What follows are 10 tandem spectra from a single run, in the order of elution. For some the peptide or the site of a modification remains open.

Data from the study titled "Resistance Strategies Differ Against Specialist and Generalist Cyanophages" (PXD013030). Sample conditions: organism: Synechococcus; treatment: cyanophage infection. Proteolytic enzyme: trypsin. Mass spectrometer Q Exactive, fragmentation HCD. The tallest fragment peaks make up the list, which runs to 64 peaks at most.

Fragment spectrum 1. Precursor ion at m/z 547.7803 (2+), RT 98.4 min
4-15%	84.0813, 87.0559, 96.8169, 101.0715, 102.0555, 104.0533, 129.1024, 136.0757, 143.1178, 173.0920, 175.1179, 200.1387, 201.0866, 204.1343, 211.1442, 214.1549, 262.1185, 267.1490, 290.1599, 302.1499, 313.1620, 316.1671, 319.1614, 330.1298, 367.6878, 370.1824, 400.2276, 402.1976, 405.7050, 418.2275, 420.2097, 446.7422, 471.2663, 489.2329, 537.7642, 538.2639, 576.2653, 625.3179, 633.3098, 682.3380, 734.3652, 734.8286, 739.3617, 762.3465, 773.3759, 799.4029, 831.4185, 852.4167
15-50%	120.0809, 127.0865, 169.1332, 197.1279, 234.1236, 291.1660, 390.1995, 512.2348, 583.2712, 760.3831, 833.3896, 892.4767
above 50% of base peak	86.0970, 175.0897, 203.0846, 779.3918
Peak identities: none
Peptide: unidentified

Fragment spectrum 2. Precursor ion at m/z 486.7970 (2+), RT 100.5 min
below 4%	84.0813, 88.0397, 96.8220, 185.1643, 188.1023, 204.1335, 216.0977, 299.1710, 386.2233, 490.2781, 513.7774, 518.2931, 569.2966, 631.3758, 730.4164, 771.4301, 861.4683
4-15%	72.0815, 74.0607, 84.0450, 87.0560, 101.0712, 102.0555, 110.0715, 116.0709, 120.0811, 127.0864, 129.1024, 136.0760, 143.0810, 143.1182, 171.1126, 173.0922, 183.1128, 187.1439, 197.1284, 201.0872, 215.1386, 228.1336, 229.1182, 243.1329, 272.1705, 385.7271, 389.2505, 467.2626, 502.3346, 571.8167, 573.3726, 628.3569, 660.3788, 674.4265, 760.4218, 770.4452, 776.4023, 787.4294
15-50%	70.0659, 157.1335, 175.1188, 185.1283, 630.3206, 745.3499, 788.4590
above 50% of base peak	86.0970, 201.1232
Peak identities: 74.0607 immonium T, 86.0970 immonium L/I, 87.0560 immonium N, 157.1335 a2, 173.0922 internal TA, 175.1188 y1, 185.1283 b2, 187.1439 internal IT-CO, 188.1023 internal NT-CO, 197.1284 internal IT-H2O, 215.1386 internal IT, 216.0977 internal NT, 228.1336 internal LN, 299.1710 b3, 385.7271 y7-H2O++, 386.2233 y7-NH3++, 389.2505 y3, 502.3346 y4, 573.3726 y5, 770.4452 y7-H2O, 771.4301 y7-NH3, 788.4590 y7
Peptide: ALNTAITIR
Confidence in the match: 0.99
Bond coverage: 6 of 8

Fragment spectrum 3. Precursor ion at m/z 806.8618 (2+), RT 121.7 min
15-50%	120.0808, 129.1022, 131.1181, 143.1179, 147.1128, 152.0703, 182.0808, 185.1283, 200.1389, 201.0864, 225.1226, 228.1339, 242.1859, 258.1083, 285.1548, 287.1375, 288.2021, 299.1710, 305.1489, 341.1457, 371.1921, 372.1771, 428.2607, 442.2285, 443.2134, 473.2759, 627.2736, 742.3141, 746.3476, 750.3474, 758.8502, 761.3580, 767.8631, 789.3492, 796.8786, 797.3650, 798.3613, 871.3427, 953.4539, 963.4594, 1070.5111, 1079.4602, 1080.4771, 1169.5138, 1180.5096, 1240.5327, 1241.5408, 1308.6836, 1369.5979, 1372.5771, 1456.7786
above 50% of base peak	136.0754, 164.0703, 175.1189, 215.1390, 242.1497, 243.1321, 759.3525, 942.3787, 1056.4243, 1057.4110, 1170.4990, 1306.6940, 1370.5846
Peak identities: 120.0808 immonium F, 175.1189 y1, 287.1375 y2-NH3, 798.3613 precursor-NH3++, 1079.4602 y9, 1180.5096 y10
Peptide: IN(+0.98)GFTGDM(+15.99)DELVER
Confidence in the match: 0.30
Other contenders: INGFTGDM(+15.99)DELVER selected as M+1 (confidence 0.30); other (confidence 0.40)
The 1 Da shift has two readings: isotope or deamidation.

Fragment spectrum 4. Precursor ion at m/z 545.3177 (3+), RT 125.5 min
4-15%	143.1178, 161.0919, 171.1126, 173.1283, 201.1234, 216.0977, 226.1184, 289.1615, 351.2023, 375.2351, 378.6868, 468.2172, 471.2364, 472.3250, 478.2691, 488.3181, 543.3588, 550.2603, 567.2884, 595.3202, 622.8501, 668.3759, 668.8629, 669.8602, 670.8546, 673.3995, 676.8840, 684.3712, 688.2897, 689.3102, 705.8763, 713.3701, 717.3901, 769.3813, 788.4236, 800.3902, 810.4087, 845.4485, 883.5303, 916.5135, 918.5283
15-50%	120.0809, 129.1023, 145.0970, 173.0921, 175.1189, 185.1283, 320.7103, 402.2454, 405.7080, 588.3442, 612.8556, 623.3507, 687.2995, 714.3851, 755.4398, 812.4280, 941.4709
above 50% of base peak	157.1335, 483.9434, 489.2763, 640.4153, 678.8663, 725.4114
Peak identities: 157.1335 a2, 175.1189 y1, 185.1283 b2, 320.7103 y6++, 468.2172 internal PQGNA, 472.3250 y4, 483.9434 y14+++, 543.3588 y5, 567.2884 internal PQGNAV, 612.8556 y12++, 640.4153 y6, 668.3759 y13-NH3++, 676.8840 y13++, 725.4114 y14++, 755.4398 y7, 883.5303 y8
Peptide: ALPQGNAVKDPAAILR
Confidence in the match: 0.99
Bond coverage: 9 of 15

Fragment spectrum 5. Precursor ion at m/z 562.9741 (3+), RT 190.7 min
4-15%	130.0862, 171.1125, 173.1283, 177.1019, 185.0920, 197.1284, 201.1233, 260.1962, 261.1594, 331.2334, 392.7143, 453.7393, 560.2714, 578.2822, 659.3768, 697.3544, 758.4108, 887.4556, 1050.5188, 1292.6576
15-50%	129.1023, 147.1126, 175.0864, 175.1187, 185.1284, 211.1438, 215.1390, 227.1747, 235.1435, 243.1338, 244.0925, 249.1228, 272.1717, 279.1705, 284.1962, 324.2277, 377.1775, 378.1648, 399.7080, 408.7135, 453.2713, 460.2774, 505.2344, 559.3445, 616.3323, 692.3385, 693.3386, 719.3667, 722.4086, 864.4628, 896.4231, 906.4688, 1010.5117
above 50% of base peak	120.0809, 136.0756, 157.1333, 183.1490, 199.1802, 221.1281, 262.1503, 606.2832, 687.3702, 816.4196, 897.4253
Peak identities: 136.0756 immonium Y, 157.1333 a2, 175.1187 y1, 185.1284 b2, 262.1503 y2, 324.2277 internal IPL, 377.1775 y3, 399.7080 y7-H2O++, 408.7135 y7++, 453.2713 internal PLLE, 505.2344 y4, 606.2832 y5, 616.3323 internal PLLEY, 687.3702 internal PLLEYA, 719.3667 y6, 816.4196 y7, 887.4556 y8, 1050.5188 y9, 1292.6576 y11
Peptide: AIPLLEYAPITQN(+0.98)SR
Confidence in the match: 0.98
Bond coverage: 11 of 14

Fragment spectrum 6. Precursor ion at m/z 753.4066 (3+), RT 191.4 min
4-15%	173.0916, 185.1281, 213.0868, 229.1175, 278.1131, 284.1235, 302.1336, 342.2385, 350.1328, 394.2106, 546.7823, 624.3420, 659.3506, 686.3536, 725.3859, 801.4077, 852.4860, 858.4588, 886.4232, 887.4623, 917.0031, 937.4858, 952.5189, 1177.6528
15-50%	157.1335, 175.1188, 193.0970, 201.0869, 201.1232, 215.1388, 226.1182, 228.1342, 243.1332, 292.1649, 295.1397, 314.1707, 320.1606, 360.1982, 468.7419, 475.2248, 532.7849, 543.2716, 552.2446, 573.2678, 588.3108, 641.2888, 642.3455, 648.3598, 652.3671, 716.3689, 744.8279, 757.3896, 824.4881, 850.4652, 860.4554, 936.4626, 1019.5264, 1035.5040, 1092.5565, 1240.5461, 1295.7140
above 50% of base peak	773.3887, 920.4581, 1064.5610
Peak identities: 215.1388 b2, 532.7849 y10++, 543.2716 b5, 642.3455 b6, 652.3671 y6, 852.4860 y8, 858.4588 y16++, 1064.5610 y10, 1177.6528 y11
Peptide: LTQAEVPQS(+27.99)VLPDTVFTASVK
Confidence in the match: 0.35
Other contenders: other (confidence 0.65)

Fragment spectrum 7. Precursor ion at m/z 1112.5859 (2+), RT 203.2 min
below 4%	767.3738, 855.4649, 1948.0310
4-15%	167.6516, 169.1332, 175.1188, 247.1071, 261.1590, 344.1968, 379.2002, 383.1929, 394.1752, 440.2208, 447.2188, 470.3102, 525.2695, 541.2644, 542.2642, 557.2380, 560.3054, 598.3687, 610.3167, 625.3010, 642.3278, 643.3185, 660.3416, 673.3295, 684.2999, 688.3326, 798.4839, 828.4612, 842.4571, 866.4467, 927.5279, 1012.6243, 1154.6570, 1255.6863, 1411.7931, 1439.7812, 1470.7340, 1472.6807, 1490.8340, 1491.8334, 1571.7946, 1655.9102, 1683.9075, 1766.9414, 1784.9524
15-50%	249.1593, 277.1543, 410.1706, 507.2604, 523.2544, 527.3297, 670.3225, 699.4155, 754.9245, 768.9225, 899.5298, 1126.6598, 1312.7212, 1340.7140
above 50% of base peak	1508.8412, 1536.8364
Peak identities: none
Peptide: none found

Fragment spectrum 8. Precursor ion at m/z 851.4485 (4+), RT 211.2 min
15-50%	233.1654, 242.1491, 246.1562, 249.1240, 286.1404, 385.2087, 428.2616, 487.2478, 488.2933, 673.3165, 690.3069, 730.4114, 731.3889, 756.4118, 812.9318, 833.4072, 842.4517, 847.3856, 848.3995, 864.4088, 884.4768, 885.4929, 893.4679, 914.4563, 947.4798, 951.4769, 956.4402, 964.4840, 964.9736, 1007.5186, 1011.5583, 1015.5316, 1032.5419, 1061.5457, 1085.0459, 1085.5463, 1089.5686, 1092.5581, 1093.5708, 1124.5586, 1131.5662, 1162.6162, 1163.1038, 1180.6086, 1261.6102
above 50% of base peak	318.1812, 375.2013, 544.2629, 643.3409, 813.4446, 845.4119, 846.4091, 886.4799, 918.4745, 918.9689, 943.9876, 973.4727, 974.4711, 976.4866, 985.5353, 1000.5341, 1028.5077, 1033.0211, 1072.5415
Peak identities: 242.1491 internal IGA, 487.2478 y5, 544.2629 y6, 643.3409 y7, 690.3069 b6-H2O, 756.4118 y8, 813.4446 y9, 846.4091 b8-H2O, 847.3856 b8-NH3, 864.4088 b8, 884.4768 y10, 985.5353 y11, 1000.5341 y20++, 1131.5662 b11
Peptide: ETYNSLGVPIGATVQAIQAM(+15.99)KEVTAGLVGPDAGK selected as M+1
Confidence in the match: 0.90
Bond coverage: 10 of 33

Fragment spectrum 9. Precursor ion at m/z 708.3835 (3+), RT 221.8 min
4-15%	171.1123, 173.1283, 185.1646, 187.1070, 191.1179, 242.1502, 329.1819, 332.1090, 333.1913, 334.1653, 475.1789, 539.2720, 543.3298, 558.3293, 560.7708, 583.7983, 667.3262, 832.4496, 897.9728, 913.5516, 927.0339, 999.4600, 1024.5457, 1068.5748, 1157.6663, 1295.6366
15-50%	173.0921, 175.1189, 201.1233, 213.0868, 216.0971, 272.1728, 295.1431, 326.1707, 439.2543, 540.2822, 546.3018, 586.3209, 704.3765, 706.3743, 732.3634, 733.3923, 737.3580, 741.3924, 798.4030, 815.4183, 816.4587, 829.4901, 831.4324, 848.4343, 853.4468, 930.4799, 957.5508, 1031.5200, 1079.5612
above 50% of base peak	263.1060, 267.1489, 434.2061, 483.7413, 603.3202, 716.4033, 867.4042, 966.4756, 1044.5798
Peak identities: 171.1123 internal IG, 173.1283 internal IS-CO, 175.1189 y1, 201.1233 internal IS, 216.0971 internal SQ, 242.1502 internal QL, 329.1819 internal ISQ, 334.1653 b6++, 434.2061 b8++, 483.7413 b9++, 540.2822 b10++, 546.3018 y5, 583.7983 b11++, 603.3202 y6, 667.3262 b6, 704.3765 b13++, 716.4033 y7, 829.4901 y8, 867.4042 b8, 957.5508 y9, 966.4756 b9, 1044.5798 y10, 1079.5612 b10, 1157.6663 y11
Peptide: (+57.02)-GRNPNAAEVISQLIGNSGLR
Confidence in the match: 0.35
Other contenders: other (confidence 0.65)

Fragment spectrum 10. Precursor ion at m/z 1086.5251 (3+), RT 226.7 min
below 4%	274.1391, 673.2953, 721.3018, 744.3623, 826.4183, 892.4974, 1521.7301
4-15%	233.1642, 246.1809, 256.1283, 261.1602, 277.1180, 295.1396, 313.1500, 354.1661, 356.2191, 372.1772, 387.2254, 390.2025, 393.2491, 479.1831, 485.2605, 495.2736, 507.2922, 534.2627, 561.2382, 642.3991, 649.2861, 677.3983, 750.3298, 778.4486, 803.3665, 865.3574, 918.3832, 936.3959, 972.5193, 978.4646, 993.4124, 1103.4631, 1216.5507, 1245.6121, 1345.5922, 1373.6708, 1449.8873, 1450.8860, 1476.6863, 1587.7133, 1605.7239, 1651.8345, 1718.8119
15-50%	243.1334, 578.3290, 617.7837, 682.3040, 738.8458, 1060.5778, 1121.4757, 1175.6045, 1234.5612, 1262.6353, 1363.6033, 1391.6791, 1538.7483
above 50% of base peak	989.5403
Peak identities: 233.1642 internal LF-CO, 243.1334 internal IE, 246.1809 y2, 256.1283 b3-H2O, 261.1602 internal LF, 274.1391 b3, 277.1180 internal FE, 295.1396 internal PNT-H2O, 313.1500 internal PNT, 354.1661 internal ELE-H2O, 356.2191 internal IEL, 372.1772 internal ELE, 387.2254 b4, 390.2025 internal ELF, 393.2491 y3, 485.2605 internal IELE, 495.2736 y9++, 507.2922 y4, 534.2627 b5, 578.3290 y5, 649.2861 b6, 677.3983 y6, 750.3298 b7, 778.4486 y7, 826.4183 y15++, 865.3574 b8, 918.3832 b9-H2O, 936.3959 b9, 972.5193 y9-NH3, 989.5403 y9, 993.4124 b10, 1060.5778 y10, 1103.4631 b11-H2O, 1121.4757 b11, 1175.6045 y11, 1216.5507 b12-H2O, 1234.5612 b12, 1245.6121 y12-NH3, 1262.6353 y12, 1345.5922 b13-H2O, 1363.6033 b13, 1373.6708 y13-H2O, 1391.6791 y13, 1476.6863 b14, 1521.7301 y14-NH3, 1538.7483 y14, 1587.7133 b15-H2O, 1605.7239 b15, 1651.8345 y15, 1718.8119 b16
Peptide: TTALM(+15.99)DTDAGQIELELFESDAPNTVANFVK selected as M+1
Confidence in the match: 0.99
Bond coverage: 25 of 29